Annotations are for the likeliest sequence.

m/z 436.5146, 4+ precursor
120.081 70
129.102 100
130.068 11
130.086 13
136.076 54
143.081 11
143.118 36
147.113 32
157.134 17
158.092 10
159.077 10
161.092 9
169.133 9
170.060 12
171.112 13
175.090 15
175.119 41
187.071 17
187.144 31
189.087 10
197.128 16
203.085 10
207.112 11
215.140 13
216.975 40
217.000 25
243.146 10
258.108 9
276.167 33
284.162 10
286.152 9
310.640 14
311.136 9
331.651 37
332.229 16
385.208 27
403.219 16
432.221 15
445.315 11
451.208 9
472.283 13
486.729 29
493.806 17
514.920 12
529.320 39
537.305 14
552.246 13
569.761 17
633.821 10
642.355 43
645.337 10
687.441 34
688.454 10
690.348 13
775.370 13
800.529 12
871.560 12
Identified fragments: 129.102 y1-H2O; 130.086 y1-NH3; 147.113 y1; 161.092 a2; 189.087 b2; 258.108 internal ADA; 284.162 b3-H2O; 332.229 y3; 385.208 b4-H2O; 403.219 b4; 445.315 y4; 493.806 y9++; 529.320 y10++; 687.441 y6; 800.529 y7; 871.560 y8
Candidate: STITIGLADALNKIGKK
Confidence in the match: confident, 99%
Elemental formula: C77H139N21O24 | Theoretical neutral mass: 1742.0302 Da | Precursor mass error: -0.5 ppm | Protein: Formate--tetrahydrofolate ligase (fhs, Q59925) | Residues: 72-88 | Order not shown by the fragments: S1-T2, I3-T4, I5-L7, N12-K13, G15-K16

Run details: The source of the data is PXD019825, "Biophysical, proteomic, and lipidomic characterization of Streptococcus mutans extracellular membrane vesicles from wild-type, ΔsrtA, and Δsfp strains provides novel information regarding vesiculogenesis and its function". Species: Streptococcus mutans serotype C. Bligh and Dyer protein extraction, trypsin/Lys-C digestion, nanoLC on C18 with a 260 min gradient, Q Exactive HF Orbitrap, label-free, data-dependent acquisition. Sample conditions: material: cytoplasmic membrane; medium: Terleckyj defined medium; genotype: srtA deletion. Digestion was done with trypsin. What were the spectra measured on? Q Exactive HF.